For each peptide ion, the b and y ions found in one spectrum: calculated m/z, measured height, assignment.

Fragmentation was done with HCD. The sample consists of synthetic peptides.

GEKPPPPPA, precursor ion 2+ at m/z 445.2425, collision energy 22
187.071  22 [b2];
187.108  89 [y2];
255.140  11 [b5²⁺];
284.160  60 [y3];
303.666  100 [b6²⁺];
315.166  10 [b3];
352.192  99 [b7²⁺];
381.213  23 [y4];
400.719  20 [b8²⁺];
412.219  4 [b4];
478.266  6 [y5];
509.272  30 [b5];
575.319  62 [y6];
606.325  45 [b6];
703.377  75 [b7]

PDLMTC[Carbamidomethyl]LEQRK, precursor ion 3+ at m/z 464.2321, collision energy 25
147.113  1 [y1];
213.087  22 [b2];
216.140  2 [y3²⁺];
280.661  1 [y4²⁺];
303.214  1 [y2];
326.171  8 [b3];
337.203  4 [y5²⁺];
417.219  6 [y6²⁺];
431.272  9 [y3];
457.212  3 [b4];
467.742  17 [y7²⁺];
533.263  30 [y8²⁺];
560.315  18 [y4];
589.805  65 [y9²⁺];
647.318  100 [y10²⁺];
673.399  9 [y5];
718.290  6 [b6];
833.430  5 [y6];
934.477  8 [y7];
1065.518  3 [y8]

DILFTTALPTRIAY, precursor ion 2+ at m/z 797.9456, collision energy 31
182.081  8 [y1];
229.118  43 [b2];
253.118  4 [y2];
342.202  41 [b3];
489.271  9 [b4];
522.303  3 [y4];
590.318  5 [b5];
615.348  2 [b11²⁺];
623.351  2 [y5];
691.366  1 [b6];
720.404  100 [y6];
762.403  5 [b7];
833.488  35 [y7];
875.487  3 [b8];
904.525  30 [y8];
1005.573  37 [y9];
1106.620  41 [y10];
1229.689  2 [b11];
1253.689  20 [y11];
1342.773  2 [b12];
1366.773  4 [y12]

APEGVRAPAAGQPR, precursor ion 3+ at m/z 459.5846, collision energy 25
169.097  12 [b2];
272.172  2 [y2];
298.140  4 [b3];
425.233  4 [b9²⁺];
457.252  6 [y4];
462.262  2 [y9²⁺];
511.796  4 [y10²⁺];
528.289  6 [y5];
540.307  54 [y11²⁺];
599.326  2 [y6];
604.828  100 [y12²⁺];
653.355  26 [y13²⁺]

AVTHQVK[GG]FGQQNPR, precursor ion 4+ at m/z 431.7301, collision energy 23
136.589  1 [y2²⁺];
171.113  14 [b2];
175.119  3 [y1];
257.640  1 [y4²⁺];
272.172  21 [y2];
321.670  1 [y5²⁺];
350.180  2 [y6²⁺];
386.215  15 [y3];
404.216  3 [b10³⁺];
409.219  2 [b4];
423.714  7 [y7²⁺];
439.746  2 [b7²⁺];
446.902  1 [b11³⁺];
484.920  5 [y11³⁺];
514.273  18 [y4];
518.603  100 [y12³⁺];
537.278  5 [b5];
541.791  1 [b9²⁺];
544.783  9 [y8²⁺];
551.625  20 [y13³⁺];
594.318  3 [y9²⁺];
605.820  4 [b10²⁺];
636.346  4 [b6];
642.332  6 [y5];
658.347  5 [y10²⁺];
669.849  2 [b11²⁺];
699.353  11 [y6];
846.422  6 [y7]

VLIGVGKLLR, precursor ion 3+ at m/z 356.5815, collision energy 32
175.119  13 [y1];
213.160  6 [b2];
288.203  7 [y2];
293.705  13 [y5²⁺];
343.240  7 [y6²⁺];
371.750  33 [y7²⁺];
401.287  20 [y3];
428.292  11 [y8²⁺];
484.834  2 [y9²⁺];
529.382  8 [y4];
586.404  76 [y5];
685.472  12 [y6];
742.493  100 [y7];
855.577  5 [y8]